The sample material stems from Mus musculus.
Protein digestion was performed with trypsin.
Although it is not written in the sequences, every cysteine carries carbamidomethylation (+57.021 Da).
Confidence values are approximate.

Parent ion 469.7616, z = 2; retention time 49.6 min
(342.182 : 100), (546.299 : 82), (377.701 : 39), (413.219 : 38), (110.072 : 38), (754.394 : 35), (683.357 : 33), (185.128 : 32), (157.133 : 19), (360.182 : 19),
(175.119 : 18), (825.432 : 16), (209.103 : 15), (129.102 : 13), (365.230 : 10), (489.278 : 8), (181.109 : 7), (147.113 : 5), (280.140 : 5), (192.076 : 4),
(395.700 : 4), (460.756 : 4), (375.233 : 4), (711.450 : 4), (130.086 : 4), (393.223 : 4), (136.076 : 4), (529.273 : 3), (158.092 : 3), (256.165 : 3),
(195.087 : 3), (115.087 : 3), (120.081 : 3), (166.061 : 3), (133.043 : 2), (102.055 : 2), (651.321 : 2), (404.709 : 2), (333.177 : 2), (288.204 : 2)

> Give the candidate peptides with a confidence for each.
- IAAHGNSLR - 99%

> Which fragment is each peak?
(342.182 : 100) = y6++, (546.299 : 82) = y5+, (377.701 : 39) = y7++, (413.219 : 38) = y8++, (110.072 : 38) = imm(H), (754.394 : 35) = y7+, (683.357 : 33) = y6+, (185.128 : 32) = b2+, (157.133 : 19) = a2+, (360.182 : 19) = unassigned,
(175.119 : 18) = y1+, (825.432 : 16) = y8+, (209.103 : 15) = internal AH, (129.102 : 13) = unassigned, (365.230 : 10) = a4+, (489.278 : 8) = y4+, (181.109 : 7) = internal AH-CO, (147.113 : 5) = unassigned, (280.140 : 5) = internal AAH, (192.076 : 4) = unassigned,
(395.700 : 4) = unassigned, (460.756 : 4) = prec-H2O++, (375.233 : 4) = y3+, (711.450 : 4) = unassigned, (130.086 : 4) = unassigned, (393.223 : 4) = b4+, (136.076 : 4) = unassigned, (529.273 : 3) = y5-NH3+, (158.092 : 3) = y1-NH3+, (256.165 : 3) = b3+,
(195.087 : 3) = internal HG, (115.087 : 3) = unassigned, (120.081 : 3) = unassigned, (166.061 : 3) = unassigned, (133.043 : 2) = unassigned, (102.055 : 2) = unassigned, (651.321 : 2) = b7+, (404.709 : 2) = y8-NH3++, (333.177 : 2) = y6-H2O++, (288.204 : 2) = y2+